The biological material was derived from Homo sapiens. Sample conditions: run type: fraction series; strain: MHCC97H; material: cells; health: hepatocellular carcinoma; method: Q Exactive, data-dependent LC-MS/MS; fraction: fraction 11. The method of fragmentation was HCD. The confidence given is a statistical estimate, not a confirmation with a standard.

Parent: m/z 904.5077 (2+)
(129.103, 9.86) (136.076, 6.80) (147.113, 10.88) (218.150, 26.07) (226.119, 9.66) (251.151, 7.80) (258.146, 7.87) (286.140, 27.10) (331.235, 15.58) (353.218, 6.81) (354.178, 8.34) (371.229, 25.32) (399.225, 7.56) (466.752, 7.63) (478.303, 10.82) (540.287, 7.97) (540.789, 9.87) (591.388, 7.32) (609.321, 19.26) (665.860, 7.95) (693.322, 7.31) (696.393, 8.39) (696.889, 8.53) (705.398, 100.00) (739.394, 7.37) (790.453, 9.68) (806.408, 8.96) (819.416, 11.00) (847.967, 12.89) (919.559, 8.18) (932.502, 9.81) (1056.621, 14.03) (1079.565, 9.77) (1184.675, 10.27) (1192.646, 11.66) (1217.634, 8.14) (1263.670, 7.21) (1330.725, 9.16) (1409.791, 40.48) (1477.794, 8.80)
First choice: IN(deam)GIPQQHTQVLFIAK (0.99)
Formula: C83H134N22O23 | Calculated mass: 1806.9992 Da | Intensity explained: 80% | Protein: Cell adhesion molecule CEACAM5 (CEACAM5, P06731) | Location: 629-644 | Precursor neutral mass: 1807.001 Da | Residues the ladder does not order: P5-Q6, T9-V11
Matched peaks:
- 147.113: y1 +K
- 218.150: y2 +A
- 331.235: y3 +I
- 478.303: y4 +F
- 591.388: y5 +L
- 919.559: y8 +TQV
- 1056.621: y9 +H
- 1184.675: y10 +Q
- 1409.791: y12 +PQ
- 705.398: y12 2+
- 790.453: y14 2+ +GI
- 847.967: y15 2+ +N(deam)
- 286.140: b3 +IN(deam)G
- 399.225: b4 +I
- 1217.634: b11
- 609.321: b11 2+
- 1330.725: b12 +L
- 665.860: b12 2+
- 1477.794: b13 +F
- 739.394: b13 2+
- 129.103: y1-H2O
- 696.393: y12-H2O 2+
- 696.889: y12-NH3 2+
- 258.146: a3
- 371.229: a4
- 226.119: PQ internal
- 354.178: PQQ internal